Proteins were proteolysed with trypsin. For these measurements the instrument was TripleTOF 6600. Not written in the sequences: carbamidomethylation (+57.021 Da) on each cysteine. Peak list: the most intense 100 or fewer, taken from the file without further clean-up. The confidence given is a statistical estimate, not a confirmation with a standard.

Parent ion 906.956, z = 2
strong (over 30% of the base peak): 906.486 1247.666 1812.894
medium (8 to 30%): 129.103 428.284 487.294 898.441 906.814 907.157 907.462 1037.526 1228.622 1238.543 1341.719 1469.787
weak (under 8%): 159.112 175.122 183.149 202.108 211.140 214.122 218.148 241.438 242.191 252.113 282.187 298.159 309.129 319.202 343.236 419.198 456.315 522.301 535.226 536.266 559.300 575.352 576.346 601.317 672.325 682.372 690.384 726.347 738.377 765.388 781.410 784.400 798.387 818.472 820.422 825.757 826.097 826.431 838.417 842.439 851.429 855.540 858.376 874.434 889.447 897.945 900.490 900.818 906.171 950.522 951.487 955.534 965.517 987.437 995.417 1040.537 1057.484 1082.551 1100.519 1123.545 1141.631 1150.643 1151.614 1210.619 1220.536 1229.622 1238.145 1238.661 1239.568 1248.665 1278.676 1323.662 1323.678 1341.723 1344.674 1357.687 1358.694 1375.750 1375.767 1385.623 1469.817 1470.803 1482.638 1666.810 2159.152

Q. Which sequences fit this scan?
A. HNGPEHWHKDFPIAK 99%

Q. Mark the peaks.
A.
129.103,y1-H2O
218.148,y2
252.113,b2
309.129,b3
428.284,y4
535.226,b5
575.352,y5
690.384,y6
781.410,y13^2
798.387,b13^2
818.472,y7
838.417,y14^2
858.376,b7
897.945,p-H2O^2
898.441,p-NH3^2
955.534,y8
995.417,b8
1141.631,y9
1220.536,b10-H2O
1238.543,b10
1278.676,y10
1385.623,b11
1482.638,b12
1666.810,b14
1812.894,p